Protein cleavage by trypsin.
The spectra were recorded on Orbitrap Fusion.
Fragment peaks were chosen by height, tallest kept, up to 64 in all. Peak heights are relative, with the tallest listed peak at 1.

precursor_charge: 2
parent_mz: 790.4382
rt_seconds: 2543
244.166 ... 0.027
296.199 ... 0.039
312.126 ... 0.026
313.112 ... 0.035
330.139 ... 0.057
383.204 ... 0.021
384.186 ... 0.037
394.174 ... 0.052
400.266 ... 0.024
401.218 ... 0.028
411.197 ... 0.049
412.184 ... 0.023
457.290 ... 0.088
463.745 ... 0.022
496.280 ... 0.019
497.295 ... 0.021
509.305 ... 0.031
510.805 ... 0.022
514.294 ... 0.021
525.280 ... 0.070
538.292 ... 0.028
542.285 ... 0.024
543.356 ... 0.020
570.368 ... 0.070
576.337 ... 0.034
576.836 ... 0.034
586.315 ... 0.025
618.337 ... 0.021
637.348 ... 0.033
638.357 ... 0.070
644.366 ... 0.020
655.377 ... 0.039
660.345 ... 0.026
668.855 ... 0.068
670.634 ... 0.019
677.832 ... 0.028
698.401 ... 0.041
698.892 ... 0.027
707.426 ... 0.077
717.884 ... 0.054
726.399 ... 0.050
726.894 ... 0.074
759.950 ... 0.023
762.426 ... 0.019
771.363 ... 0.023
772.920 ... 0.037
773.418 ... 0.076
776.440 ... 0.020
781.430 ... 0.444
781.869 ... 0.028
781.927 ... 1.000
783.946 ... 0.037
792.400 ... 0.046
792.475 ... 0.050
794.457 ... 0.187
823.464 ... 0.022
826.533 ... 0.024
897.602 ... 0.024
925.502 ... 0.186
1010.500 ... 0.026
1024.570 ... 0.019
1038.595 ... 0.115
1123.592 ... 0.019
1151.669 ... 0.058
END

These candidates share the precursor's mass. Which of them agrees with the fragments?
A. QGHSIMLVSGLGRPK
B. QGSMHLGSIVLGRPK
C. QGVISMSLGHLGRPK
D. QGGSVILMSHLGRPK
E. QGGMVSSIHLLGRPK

D.

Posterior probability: 0.99
Identified fragments:
y2: 244.166
y3: 400.266
y4: 457.290
y5: 570.368
y6: 707.426
y7: 794.457
y8: 925.502
y9: 1038.595
y10: 1151.669
y10++: 576.337
y14++: 726.399
b4: 330.139
b6: 542.285
b7: 655.377
b10: 1010.500
b11: 1123.592
b13++: 668.855
y7-H2O: 776.440
y14-NH3++: 717.884
b4-H2O: 312.126
b4-NH3: 313.112
b5-H2O: 411.197
b5-NH3: 412.184
b7-NH3: 638.357
b13-NH3++: 660.345
a6: 514.294
precursor-H2O++: 781.430
precursor-NH3++: 781.927
y10++ isotope: 576.836
y14++ isotope: 726.894